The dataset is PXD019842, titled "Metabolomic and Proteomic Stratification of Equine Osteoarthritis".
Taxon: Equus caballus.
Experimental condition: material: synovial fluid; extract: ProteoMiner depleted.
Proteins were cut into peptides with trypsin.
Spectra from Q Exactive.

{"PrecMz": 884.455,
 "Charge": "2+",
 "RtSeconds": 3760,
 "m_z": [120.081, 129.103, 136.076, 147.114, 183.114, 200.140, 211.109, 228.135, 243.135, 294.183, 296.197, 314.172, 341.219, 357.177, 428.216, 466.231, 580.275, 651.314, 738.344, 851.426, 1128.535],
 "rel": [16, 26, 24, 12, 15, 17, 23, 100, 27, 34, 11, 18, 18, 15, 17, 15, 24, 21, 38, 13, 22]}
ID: LNLEAVNYLSANGDFK [99%]
Molecular formula: C79H122N20O26; Bonds covered: 10 of 15
Matched peaks:
b2	228.135
y7	738.344
y2	294.183
LE internal	243.135
y1-H2O	129.103
y5	580.275
imm Y	136.076
b2-NH3	211.109
y10	1128.535
y6	651.314
b3	341.219
LEA internal	314.172
NLEA internal	428.216
a2	200.140
imm F	120.081
y4	466.231
NLE internal	357.177
y8	851.426
y1	147.114